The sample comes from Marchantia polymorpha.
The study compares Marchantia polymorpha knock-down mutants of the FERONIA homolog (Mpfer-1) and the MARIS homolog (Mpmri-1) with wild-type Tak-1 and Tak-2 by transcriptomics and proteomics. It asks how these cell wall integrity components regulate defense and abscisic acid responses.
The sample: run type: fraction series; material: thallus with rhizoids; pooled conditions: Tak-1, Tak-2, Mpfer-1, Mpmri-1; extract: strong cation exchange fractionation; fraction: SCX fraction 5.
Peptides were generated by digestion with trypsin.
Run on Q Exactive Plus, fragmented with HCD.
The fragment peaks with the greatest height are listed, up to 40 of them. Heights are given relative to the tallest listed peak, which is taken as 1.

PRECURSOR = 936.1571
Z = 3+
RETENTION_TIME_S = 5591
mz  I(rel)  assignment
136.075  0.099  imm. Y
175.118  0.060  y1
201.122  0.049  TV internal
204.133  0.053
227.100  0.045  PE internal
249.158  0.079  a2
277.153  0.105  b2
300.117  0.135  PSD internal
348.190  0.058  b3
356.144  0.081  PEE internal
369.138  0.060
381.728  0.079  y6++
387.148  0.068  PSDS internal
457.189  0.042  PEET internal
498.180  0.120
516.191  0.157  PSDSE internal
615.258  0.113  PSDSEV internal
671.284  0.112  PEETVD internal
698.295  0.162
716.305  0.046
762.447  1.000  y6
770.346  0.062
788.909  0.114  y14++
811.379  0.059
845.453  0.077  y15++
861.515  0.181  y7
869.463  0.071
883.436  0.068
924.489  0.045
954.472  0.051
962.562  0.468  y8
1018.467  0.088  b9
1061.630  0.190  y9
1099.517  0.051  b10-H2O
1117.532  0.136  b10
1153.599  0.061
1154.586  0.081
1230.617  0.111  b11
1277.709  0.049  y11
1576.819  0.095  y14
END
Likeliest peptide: IYAPEETVDVLPSDSEVTVPTYILR [probable]
Modified residues: none | Formula: C127H200N28O43 | Calculated mass: 2805.4324 Da | Share of listed intensity explained: 80% | Backbone bonds with an ion: 11 of 24 | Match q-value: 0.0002 | Measured neutral mass: 2805.449 Da | Order not fixed by the main ion series: I1-Y2, P4-D9, P12-D14, S15-E16, P20-L24